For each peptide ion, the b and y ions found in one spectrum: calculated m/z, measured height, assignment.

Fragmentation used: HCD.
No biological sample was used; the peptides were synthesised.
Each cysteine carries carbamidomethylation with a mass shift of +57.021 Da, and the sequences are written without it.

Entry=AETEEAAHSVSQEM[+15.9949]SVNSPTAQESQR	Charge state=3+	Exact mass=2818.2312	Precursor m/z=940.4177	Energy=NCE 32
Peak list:
175.119/110 = y1
201.087/190 = b2
302.135/80 = b3
303.178/60 = y2
390.210/220 = y3
431.177/50 = b4
458.728/210 = y8^2
502.244/50 = y9^2
519.252/180 = y4
560.220/40 = b5
647.311/220 = y5
685.297/110 = b13^2
702.294/40 = b7
718.348/230 = y6
758.815/30 = b14^2
819.396/150 = y7
839.353/100 = b8
854.384/20 = y15^2
916.448/999 = y8
926.385/110 = b9
1003.480/400 = y9
1025.453/200 = b10
1112.485/140 = b11
1117.523/849 = y10
1130.517/30 = y21^2
1216.592/100 = y11
1240.544/110 = b12
1303.624/130 = y12
1369.587/120 = b13
1516.622/50 = b14
1603.654/20 = b15

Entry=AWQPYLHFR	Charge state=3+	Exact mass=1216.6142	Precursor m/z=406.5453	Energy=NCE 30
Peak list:
175.119/303 = y1
230.127/939 = y3^2
258.124/439 = b2
286.669/121 = y4^2
322.187/530 = y2
368.200/136 = y5^2
416.727/515 = y6^2
459.246/999 = y3
572.330/741 = y4
735.394/863 = y5
832.446/424 = y6

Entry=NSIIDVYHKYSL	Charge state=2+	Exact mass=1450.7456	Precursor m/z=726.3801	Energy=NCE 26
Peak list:
132.102/60 = y1
202.082/500 = b2
219.134/90 = y2
315.166/959 = b3
428.250/130 = b4
510.292/290 = y4
543.277/120 = b5
569.301/210 = y9^2
617.317/220 = b10^2
625.843/250 = y10^2
642.346/60 = b6
647.351/300 = y5
660.833/290 = b11^2
669.359/210 = y11^2
810.414/320 = y6
909.483/260 = y7
1024.510/779 = y8
1070.563/150 = b9
1137.594/999 = y9
1250.678/190 = y10